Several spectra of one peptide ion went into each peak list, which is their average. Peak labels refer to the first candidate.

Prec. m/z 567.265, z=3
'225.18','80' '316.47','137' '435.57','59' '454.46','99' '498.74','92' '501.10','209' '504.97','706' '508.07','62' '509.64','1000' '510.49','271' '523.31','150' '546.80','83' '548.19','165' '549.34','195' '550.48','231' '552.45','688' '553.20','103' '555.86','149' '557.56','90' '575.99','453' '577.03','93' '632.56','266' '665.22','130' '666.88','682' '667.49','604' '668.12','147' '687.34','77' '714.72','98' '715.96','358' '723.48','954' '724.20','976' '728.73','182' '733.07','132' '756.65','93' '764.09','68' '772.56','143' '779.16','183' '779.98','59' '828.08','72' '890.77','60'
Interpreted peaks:
| m/z | ion |
|---|---|
| 316.47 | y5++ |
| 454.46 | y7++ |
| 575.99 | y9++ |
| 632.56 | y10++ |
| 715.96 | y11++ |
| 772.56 | y12++ |
| 665.22 | b5 |
| 666.88 | y11-H3PO4++ |
| 723.48 | y12-H3PO4++ |
| 714.72 | b12-H3PO4++ |
Assignment: (+28.03)-QLS(+79.97)IDQFENEGRR (confidence 99%)
Chemical formula: C68H111N22O27P | Share of listed intensity explained: 32% | Stretches of unproven order: F7-E8, N9-R13

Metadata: The sample derives from Arabidopsis thaliana. Precursors were fragmented using CID. Fragment m/z values are accurate only to about 0.5.